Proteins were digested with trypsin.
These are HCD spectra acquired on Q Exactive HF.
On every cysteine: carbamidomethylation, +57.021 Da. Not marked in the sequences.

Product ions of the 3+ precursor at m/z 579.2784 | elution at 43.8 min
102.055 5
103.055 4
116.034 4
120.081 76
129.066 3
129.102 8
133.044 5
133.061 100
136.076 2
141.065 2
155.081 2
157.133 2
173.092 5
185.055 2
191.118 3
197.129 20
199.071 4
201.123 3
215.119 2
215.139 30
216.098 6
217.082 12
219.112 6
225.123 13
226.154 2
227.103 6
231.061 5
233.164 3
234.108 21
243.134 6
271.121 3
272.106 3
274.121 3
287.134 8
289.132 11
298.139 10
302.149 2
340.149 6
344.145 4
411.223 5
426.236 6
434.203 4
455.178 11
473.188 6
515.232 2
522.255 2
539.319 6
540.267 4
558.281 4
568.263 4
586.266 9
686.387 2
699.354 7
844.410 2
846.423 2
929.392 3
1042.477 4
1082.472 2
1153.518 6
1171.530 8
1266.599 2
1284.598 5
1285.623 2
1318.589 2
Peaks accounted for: 133.061 is y1, 234.108 is y2, 243.134 is b2, 473.188 is b4, 586.266 is b5, 1171.530 is b10, 116.034 is y1-NH3, 216.098 is y2-H2O, 217.082 is y2-NH3, 287.134 is y3-H2O, 434.203 is y4-H2O, 225.123 is b2-H2O, 340.149 is b3-H2O, 455.178 is b4-H2O, 568.263 is b5-H2O, 1153.518 is b10-H2O, 1266.599 is b11-H2O, 102.055 is a1, 215.139 is a2, 558.281 is a5, 155.081 is int. AT-H2O, 173.092 is int. AT, 191.118 is int. FA-CO, 219.112 is int. FA, 226.154 is int. KP, 227.103 is int. PE, 231.061 is int. DD, 274.121 is int. IC, 289.132 is int. CK, 298.139 is int. PEA, 344.145 is int. LDD, 411.223 is int. PEAI, 426.236 is int. KPEA, 515.232 is int. CKPE, 120.081 is F immonium, 133.044 is C(cam) immonium
Putative peptide: ELDDICKPEAIFATN (high, 99%)
PTMs: only the fixed ones | Matched intensity: 80% | Bonds covered: 6 of 14 | Observed mass: 1734.813 Da | Peptide ends: one end was not made by the enzyme